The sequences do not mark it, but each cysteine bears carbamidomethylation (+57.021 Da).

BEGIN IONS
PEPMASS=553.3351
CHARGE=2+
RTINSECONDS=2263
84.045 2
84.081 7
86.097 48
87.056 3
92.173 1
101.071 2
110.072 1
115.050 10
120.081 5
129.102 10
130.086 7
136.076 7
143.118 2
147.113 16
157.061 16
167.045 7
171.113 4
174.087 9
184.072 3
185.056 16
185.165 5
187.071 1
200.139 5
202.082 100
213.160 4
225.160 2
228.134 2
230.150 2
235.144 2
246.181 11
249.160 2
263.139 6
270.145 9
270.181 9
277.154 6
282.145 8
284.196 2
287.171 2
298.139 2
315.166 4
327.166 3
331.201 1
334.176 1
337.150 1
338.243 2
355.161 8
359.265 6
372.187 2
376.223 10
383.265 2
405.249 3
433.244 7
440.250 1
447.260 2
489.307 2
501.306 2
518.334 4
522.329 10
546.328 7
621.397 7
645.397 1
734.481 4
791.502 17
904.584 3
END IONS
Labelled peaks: 84.08 imm(K-NH3), 86.10 imm(L/I), 87.06 imm(N), 129.10 y1-H2O, 130.09 y1-NH3, 136.08 imm(Y), 143.12 IG-CO internal, 147.11 y1, 171.11 IG internal, 174.09 a2, 184.07 b2-H2O, 185.06 b2-NH3, 185.17 LV-CO internal, 200.14 NI-CO internal, 202.08 b2, 213.16 LV internal, 228.13 NI internal, 235.14 VY-CO internal, 246.18 y2, 249.16 YL-CO internal, 263.14 VY internal, 270.18 GLV internal, 277.15 YL internal, 284.20 IGL internal, 287.17 a3, 298.14 b3-NH3, 315.17 b3, 355.16 b4-NH3, 359.27 y3, 372.19 b4, 376.22 LVY internal, 383.27 IGLV internal, 433.24 GLVY internal, 489.31 LVYL internal, 501.31 y9-NH3++, 522.33 y4, 621.40 y5, 734.48 y6, 791.50 y7, 904.58 y8
Peptide: SNIGLVYLVK
Assignment confidence: very high, 99%
Formula: C52H88N12O14
Theoretical neutral mass: 1104.6543 Da
Precursor error: +1.2 ppm
Intensity explained: 80%
Cleavages seen: 8 of 9
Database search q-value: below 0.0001
From protein: Na(+)-translocating NADH-quinone reductase subunit C (nqrC, B6EIC5)
Location: 118-127

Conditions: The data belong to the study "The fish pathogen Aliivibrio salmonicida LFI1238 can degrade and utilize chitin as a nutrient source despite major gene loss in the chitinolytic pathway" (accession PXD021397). Species: Aliivibrio salmonicida LFI1238. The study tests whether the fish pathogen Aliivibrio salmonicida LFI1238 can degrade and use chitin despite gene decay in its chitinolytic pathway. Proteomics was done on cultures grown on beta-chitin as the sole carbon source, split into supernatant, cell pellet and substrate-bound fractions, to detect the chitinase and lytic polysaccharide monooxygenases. The sample: strain: LFI1238; medium: minimal medium with 1% beta-chitin as sole carbon source; time: mid-exponential phase. Protein digestion was performed with trypsin. The measurements used Q Exactive as the mass spectrometer and HCD for fragmentation.